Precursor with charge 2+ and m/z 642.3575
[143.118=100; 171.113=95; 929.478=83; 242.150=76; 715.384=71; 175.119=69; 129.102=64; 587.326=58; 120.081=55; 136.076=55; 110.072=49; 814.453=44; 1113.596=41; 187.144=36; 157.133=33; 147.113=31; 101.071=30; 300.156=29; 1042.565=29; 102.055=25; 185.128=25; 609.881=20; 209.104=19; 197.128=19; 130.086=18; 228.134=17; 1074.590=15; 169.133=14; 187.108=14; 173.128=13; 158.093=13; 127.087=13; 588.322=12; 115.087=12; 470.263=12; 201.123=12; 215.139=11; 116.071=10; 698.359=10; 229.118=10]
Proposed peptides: {"AVALDVQGNQIR": 0.99}
Modifications: none; Protein: Transcription elongation factor SPT5 (PHATRDRAFT_47388, B7G376); Position in protein: 660-671; Organism: Phaeodactylum tricornutum; Observed mass: 1282.700 Da; Order taken from the database: A1-V2, G8-I11
Assignments: 143.12: a2; 171.11: b2; 929.48: y8; 242.15: b3; 715.38: y6; 175.12: y1; 587.33: y5; 814.45: y7; 1113.60: y10; 157.13: int. AL-CO; 101.07: imm(Q); 300.16: int. ALD; 1042.57: y9; 185.13: int. AL; 228.13: int. VQ; 158.09: y1-NH3; 470.26: b5; 201.12: int. LD-CO; 698.36: y6-NH3; 229.12: int. LD

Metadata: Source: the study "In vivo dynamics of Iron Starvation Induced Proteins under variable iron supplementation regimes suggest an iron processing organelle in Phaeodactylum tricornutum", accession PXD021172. organism=Phaeodactylum tricornutum. The sample: material: cells. Digestion: trypsin. Acquisition was done on Q Exactive Plus.